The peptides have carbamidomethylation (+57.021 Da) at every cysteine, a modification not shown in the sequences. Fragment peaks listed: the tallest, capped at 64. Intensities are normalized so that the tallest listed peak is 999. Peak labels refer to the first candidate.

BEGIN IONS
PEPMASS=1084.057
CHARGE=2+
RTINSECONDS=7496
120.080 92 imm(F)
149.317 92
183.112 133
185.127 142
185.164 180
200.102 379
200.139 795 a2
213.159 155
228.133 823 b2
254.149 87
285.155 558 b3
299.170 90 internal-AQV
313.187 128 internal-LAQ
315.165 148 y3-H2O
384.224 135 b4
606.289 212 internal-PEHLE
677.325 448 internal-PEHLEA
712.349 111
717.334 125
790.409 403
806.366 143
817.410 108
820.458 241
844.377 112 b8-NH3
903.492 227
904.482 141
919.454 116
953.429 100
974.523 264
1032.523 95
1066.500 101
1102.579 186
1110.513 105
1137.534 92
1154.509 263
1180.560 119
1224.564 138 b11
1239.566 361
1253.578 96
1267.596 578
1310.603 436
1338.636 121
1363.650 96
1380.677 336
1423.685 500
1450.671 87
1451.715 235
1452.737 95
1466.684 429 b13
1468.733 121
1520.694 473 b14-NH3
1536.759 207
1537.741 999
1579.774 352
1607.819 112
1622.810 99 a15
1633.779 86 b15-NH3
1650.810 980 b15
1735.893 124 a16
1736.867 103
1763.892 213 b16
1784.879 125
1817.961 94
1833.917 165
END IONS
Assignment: NIGVSNFEPEHLEALLAQVS
Posterior probability: 0.90
Modified residues: none | Formula: C96H151N25O32 | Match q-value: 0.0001 | Measured neutral mass: 2166.099 Da | Termini: one end was not made by the enzyme

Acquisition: The sample originates from Staphylococcus aureus. Cleavage enzyme: trypsin. Analysis was carried out on Orbitrap Fusion Lumos.